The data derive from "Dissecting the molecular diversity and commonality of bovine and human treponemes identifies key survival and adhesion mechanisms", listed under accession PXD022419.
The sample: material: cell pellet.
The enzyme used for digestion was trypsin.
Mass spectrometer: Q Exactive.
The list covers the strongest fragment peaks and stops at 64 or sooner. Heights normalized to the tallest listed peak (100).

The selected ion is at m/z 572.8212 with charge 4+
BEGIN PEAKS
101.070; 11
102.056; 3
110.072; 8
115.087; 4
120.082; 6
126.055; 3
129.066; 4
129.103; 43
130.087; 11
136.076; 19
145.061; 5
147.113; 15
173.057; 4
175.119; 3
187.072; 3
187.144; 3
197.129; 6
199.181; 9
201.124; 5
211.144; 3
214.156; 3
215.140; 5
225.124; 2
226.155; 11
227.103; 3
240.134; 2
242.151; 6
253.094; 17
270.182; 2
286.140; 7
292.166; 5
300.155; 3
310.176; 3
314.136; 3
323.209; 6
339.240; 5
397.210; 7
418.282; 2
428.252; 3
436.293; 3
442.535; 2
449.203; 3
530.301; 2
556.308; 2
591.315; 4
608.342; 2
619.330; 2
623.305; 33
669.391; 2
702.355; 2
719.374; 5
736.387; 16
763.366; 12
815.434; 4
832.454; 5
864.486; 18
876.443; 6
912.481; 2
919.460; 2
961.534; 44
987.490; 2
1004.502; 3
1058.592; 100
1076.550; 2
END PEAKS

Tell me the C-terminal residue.
K, that is, lysine.

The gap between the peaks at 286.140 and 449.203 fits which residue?
Peak-to-peak difference 163.063; matches tyrosine (Y), residue mass 163.063.

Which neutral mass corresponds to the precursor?
Computed: 2287.256 Da. Method: (m/z − 1.00728) × 4.

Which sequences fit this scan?
GDIYKGELQLIPPKLPESYK (very high)

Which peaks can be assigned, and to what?
mz,ion
101.07,immonium Q
102.06,immonium E
129.10,y1-H2O
130.09,y1-NH3
136.08,immonium Y
145.06,a2
147.11,y1
173.06,b2
187.07,GE internal
211.14,IP internal
214.16,LQ-CO internal
226.16,PK internal
227.10,PE internal
242.15,LQ internal
286.14,b3
292.17,y2-H2O
300.16,GEL internal
310.18,y2
314.14,PES internal
323.21,PPK internal
339.24,PKL internal
397.21,y3
428.25,KGEL internal
436.29,IPPK internal
449.20,b4
623.31,y5
719.37,y6-NH3
736.39,y6
763.37,b7
864.49,y7
876.44,b8
961.53,y8
987.49,b9-NH3
1004.50,b9
1058.59,y9

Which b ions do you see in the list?
b2, b3, b4, b7, b8 and b9.